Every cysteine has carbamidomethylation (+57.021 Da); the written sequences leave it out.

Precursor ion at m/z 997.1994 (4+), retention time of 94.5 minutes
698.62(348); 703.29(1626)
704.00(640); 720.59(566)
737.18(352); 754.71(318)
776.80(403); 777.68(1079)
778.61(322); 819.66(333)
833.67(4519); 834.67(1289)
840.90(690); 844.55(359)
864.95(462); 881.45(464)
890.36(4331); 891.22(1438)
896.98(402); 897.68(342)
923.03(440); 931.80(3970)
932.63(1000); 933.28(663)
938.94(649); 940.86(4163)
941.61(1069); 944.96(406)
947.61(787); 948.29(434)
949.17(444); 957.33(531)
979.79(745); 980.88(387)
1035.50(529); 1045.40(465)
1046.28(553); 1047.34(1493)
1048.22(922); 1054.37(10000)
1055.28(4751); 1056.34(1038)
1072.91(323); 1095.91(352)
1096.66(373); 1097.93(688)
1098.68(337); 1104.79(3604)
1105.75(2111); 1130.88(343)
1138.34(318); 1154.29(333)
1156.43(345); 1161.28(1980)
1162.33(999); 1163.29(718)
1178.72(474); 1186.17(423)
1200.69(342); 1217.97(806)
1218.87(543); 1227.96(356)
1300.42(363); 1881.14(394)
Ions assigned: no assignments
Match: no reliable match

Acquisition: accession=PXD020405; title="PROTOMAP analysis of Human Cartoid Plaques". The sample analysed here came from Homo sapiens. Sample conditions: material: carotid atherosclerotic plaque tissue; clinical group: carotid atherosclerosis; method: SDS-PAGE in-gel tryptic digest, label-free LC-MS/MS; fraction: gel band 3. Proteins were digested with trypsin. Which fragmentation method? CID. Low-resolution MS/MS; allow 0.5 m/z on fragment masses.